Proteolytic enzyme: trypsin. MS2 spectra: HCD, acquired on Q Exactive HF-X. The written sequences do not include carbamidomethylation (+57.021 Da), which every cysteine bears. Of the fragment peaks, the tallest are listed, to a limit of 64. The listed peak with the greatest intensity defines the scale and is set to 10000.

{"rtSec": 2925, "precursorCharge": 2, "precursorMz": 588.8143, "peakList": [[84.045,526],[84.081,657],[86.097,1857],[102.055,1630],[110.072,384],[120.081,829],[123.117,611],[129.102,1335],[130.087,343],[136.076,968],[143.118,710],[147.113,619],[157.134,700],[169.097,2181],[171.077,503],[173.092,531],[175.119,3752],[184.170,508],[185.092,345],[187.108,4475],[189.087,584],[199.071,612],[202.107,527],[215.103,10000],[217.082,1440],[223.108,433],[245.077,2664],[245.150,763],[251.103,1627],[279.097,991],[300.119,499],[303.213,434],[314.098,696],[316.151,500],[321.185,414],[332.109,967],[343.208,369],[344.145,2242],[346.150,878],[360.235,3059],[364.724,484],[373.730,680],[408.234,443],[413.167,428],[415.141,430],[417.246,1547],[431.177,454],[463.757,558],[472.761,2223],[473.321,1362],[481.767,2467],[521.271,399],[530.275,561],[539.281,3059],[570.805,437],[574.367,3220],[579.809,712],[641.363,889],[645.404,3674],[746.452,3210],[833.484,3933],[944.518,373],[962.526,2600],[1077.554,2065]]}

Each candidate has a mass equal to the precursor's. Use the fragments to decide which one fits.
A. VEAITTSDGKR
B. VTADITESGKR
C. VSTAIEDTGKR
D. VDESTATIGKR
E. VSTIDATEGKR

D. The b and y ion matches total 5 for A, 5 for B, 6 for C, 17 for D and 6 for E.

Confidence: near certain
Peaks accounted for:
m/z 84.045: imm E-H2O
m/z 84.081: imm K-NH3
m/z 86.097: imm L/I
m/z 102.055: imm E
m/z 171.077: internal ST-H2O
m/z 173.092: internal TA
m/z 175.119: y1
m/z 187.108: a2
m/z 189.087: internal ST
m/z 199.071: internal ES-H2O
m/z 215.103: b2
m/z 217.082: internal ES
m/z 245.077: internal DE
m/z 303.213: y2
m/z 314.098: internal DES-H2O
m/z 316.151: a3
m/z 332.109: internal DES
m/z 343.208: y3-NH3
m/z 344.145: b3
m/z 360.235: y3
m/z 364.724: y7-H2O^2
m/z 373.730: y7^2
m/z 413.167: b4-H2O
m/z 417.246: y8^2
m/z 431.177: b4
m/z 472.761: y9-H2O^2
m/z 473.321: y4
m/z 481.767: y9^2
m/z 530.275: y10-H2O^2
m/z 539.281: y10^2
m/z 574.367: y5
m/z 579.809: p-H2O^2
m/z 645.404: y6
m/z 746.452: y7
m/z 833.484: y8
m/z 944.518: y9-H2O
m/z 962.526: y9
m/z 1077.554: y10